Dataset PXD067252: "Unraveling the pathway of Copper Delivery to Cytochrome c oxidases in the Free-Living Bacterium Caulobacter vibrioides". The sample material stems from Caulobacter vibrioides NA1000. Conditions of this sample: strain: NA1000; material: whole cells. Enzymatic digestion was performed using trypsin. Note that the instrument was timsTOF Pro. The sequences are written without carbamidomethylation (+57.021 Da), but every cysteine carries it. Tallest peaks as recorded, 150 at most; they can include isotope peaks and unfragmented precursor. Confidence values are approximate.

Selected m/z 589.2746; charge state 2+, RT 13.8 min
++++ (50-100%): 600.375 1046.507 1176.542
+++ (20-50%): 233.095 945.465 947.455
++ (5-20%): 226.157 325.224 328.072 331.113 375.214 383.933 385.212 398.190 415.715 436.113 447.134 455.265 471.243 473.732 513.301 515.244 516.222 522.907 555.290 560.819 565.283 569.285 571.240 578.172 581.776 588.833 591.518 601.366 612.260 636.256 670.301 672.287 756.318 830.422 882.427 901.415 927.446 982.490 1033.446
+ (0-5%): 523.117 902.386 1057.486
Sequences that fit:
- MTN(deam)DDPKVEK	0.99
Calculated monoisotopic mass: 1176.5333 Da
Precursor error: +1.2 ppm
Explained intensity: 45%
Backbone bonds with an ion: 6 of 9
Protein's organism: Caulobacter vibrioides
Precursor neutral mass: 1176.535 Da
Fragment annotation: 600.375 is y(5), 830.422 is y(7), 415.715 is y(7)^2, 945.465 is y(8), 1046.507 is y(9), 233.095 is b(2), 578.172 is b(5), 902.386 is b(8), 516.222 is b(9)^2, 927.446 is y(8)-H2O, 515.244 is y(9)-NH3^2, 325.224 is PKV internal, 447.134 is TN(deam)DD internal